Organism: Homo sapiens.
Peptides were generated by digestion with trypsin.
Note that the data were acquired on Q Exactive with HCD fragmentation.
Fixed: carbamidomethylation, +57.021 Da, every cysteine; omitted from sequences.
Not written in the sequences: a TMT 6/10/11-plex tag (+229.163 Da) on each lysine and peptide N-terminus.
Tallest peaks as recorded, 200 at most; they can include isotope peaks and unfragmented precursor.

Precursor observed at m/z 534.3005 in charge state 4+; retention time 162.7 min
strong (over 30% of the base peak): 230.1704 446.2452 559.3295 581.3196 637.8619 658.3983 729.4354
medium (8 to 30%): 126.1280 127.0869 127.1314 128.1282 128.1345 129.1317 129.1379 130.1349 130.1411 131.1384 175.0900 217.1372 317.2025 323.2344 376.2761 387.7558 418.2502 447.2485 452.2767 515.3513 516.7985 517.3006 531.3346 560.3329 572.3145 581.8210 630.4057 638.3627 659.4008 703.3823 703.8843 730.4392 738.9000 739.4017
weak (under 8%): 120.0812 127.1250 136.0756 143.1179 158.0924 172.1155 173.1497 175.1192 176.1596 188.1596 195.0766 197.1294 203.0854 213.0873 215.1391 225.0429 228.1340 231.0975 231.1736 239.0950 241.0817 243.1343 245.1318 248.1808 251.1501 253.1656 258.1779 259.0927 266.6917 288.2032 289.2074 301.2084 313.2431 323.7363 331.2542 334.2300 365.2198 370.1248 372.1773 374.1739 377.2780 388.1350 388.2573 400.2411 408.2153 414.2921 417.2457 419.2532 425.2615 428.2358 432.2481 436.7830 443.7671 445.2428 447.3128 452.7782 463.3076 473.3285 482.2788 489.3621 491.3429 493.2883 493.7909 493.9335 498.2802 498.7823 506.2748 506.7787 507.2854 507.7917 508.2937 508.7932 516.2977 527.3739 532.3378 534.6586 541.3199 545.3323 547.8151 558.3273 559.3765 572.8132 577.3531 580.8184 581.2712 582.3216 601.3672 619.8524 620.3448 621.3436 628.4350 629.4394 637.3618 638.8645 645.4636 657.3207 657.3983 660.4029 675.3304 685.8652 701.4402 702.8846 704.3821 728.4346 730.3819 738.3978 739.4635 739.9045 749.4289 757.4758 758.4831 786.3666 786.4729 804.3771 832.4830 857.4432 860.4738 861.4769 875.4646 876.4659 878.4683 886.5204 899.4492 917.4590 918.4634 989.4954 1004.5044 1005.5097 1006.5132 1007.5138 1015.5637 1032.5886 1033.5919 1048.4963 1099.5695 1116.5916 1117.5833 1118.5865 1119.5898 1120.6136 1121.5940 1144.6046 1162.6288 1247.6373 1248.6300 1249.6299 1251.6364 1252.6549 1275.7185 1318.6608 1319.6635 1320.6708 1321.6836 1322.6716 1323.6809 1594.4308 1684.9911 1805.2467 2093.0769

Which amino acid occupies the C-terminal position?
K, that is, lysine.

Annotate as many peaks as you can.
376.2761: y1 +K, 266.6917: y2^2+ +R, 645.4636: y3 +L, 323.2344: y3^2+, 387.7558: y4^2+ +E, 452.2767: y5^2+ +E, 1032.5886: y6 +E, 516.7985: y6^2+, 581.3196: y7^2+ +E, 637.8619: y8^2+ +L, 703.3823: y9^2+ +M, 738.9000: y10^2+ +A, 317.2025: b1 +S, 446.2452: b2 +E, 559.3295: b3 +L, 658.3983: b4 +V, 729.4354: b5 +A, 860.4738: b6 +M, 515.3513: y2-NH3, 258.1779: y2-NH3^2+, 628.4350: y3-NH3, 757.4758: y4-NH3, 886.5204: y5-NH3, 443.7671: y5-NH3^2+, 1015.5637: y6-NH3, 507.7917: y6-H2O^2+, 1144.6046: y7-NH3, 572.3145: y7-H2O^2+, 730.3819: y10-NH3^2+, 428.2358: b2-H2O, 541.3199: b3-H2O, 289.2074: a1, 418.2502: a2, 531.3346: a3, 630.4057: a4, 701.4402: a5, 832.4830: a6, 175.0900: internal-AM-CO, 203.0854: internal-AM, 215.1391: internal-EL-CO, 217.1372: internal-ML-CO, 231.0975: internal-EE-CO, 241.0817: internal-EE-H2O, 243.1343: internal-EL, 245.1318: internal-ML, 259.0927: internal-EE, 370.1248: internal-EEE-H2O, 372.1773: internal-LEE, 374.1739: internal-MLE, 388.1350: internal-EEE, 230.1704: cleaved tag, 126.1280: tag reporter, 127.1250: tag reporter, 127.1314: tag reporter, 128.1282: tag reporter, 128.1345: tag reporter, 129.1317: tag reporter, 129.1379: tag reporter, 130.1349: tag reporter, 130.1411: tag reporter, 131.1384: tag reporter, 231.1736: cleaved tag M+1, 323.7363: y3^2+ M+1, 377.2780: y1 M+1, 388.2573: y4^2+ M+1, 419.2532: a2 M+1, 447.2485: b2 M+1, 452.7782: y5^2+ M+1, 508.2937: y6-H2O^2+ M+1, 508.7932: y6-H2O^2+ M+2, 517.3006: y6^2+ M+1, 532.3378: a3 M+1, 560.3329: b3 M+1, 572.8132: y7-H2O^2+ M+1, 581.8210: y7^2+ M+1, 582.3216: y7^2+ M+2, 629.4394: y3-NH3 M+1, 638.3627: y8^2+ M+1, 638.8645: y8^2+ M+2, 659.4008: b4 M+1, 660.4029: b4 M+2, 703.8843: y9^2+ M+1, 704.3821: y9^2+ M+2, 730.4392: b5 M+1, 739.4017: y10^2+ M+1, 739.9045: y10^2+ M+2, 758.4831: y4-NH3 M+1, 861.4769: b6 M+1, 1033.5919: y6 M+1

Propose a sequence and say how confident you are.
SELVAMLEEEELRK
Probability correct: 99%
Next best: none close

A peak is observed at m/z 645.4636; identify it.
That peak, m/z 645.4636, is y3: the last 3 residues (LRK), charge 1+.